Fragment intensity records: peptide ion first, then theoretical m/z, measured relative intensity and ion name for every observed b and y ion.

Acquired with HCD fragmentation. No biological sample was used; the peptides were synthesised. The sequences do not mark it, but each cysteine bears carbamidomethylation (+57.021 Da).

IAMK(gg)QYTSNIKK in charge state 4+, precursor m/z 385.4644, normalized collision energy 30
mz: 147.113, int: 45 (y1)
mz: 185.128, int: 43 (b2)
mz: 197.127, int: 6 (y5^3)
mz: 275.208, int: 45 (y2)
mz: 279.657, int: 5 (b4^2)
mz: 295.187, int: 10 (y5^2)
mz: 345.711, int: 35 (y6^2)
mz: 388.292, int: 21 (y3)
mz: 427.243, int: 21 (y7^2)
mz: 491.272, int: 7 (y8^2)
mz: 502.335, int: 35 (y4)
mz: 558.307, int: 4 (b4)
mz: 589.367, int: 100 (y5)
mz: 612.341, int: 19 (y9^2)
mz: 690.414, int: 80 (y6)
mz: 853.478, int: 32 (y7)
mz: 981.536, int: 11 (y8)

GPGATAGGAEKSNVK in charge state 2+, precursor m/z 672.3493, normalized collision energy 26
mz: 147.113, int: 25 (y1)
mz: 246.181, int: 33 (y2)
mz: 283.140, int: 55 (b4)
mz: 384.188, int: 25 (b5)
mz: 455.225, int: 51 (b6)
mz: 531.283, int: 44 (y11^2)
mz: 599.297, int: 45 (b14^2)
mz: 769.348, int: 24 (b10)
mz: 889.474, int: 100 (y9)
mz: 960.511, int: 78 (y10)
mz: 1061.559, int: 60 (y11)
mz: 1098.517, int: 32 (b13)
mz: 1197.586, int: 29 (b14)

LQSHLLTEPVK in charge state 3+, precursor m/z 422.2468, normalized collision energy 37
mz: 147.113, int: 68 (y1)
mz: 242.150, int: 8 (b2)
mz: 246.181, int: 18 (y2)
mz: 343.234, int: 100 (y3)
mz: 466.241, int: 18 (b4)
mz: 468.779, int: 7 (y8^2)
mz: 472.277, int: 6 (y4)
mz: 512.295, int: 4 (y9^2)
mz: 573.324, int: 20 (y5)
mz: 579.325, int: 13 (b5)
mz: 686.408, int: 26 (y6)
mz: 692.409, int: 4 (b6)
mz: 799.492, int: 23 (y7)
mz: 936.551, int: 3 (y8)